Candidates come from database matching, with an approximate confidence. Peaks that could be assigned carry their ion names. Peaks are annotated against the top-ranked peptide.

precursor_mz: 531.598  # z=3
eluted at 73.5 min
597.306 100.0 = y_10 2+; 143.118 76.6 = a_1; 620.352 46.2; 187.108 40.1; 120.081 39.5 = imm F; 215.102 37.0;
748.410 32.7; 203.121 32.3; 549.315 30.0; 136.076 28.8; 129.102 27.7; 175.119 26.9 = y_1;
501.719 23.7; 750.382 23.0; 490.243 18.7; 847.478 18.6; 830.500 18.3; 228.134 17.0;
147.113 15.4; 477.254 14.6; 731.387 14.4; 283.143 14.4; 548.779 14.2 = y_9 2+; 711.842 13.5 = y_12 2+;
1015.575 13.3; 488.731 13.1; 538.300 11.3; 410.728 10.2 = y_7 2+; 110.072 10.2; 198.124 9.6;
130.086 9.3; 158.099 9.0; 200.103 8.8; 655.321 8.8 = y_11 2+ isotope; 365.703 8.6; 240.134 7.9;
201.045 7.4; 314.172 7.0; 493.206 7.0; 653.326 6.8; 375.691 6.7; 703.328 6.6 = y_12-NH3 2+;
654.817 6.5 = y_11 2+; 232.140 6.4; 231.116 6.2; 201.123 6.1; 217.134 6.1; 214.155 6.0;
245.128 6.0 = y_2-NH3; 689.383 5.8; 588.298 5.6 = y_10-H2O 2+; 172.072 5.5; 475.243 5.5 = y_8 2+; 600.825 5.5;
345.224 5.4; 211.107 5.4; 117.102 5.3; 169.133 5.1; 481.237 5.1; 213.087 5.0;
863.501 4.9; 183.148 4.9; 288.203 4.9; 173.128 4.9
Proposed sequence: [Carbamidomethyl]-LNDPFEFSARPSR
Reliability: 0.80
Not ruled out: LND[Carbamidomethyl]PFEFSARPSR, 0.10
The fragments leave the site open.
Organism: Tenebrio molitor

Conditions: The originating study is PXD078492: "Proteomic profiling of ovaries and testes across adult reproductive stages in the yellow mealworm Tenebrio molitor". Organism(s): Tenebrio molitor. Experimental condition: material: ovary; time: 1 days post-eclosion. Cleavage enzyme: trypsin. Instrument: Q Exactive HF, HCD.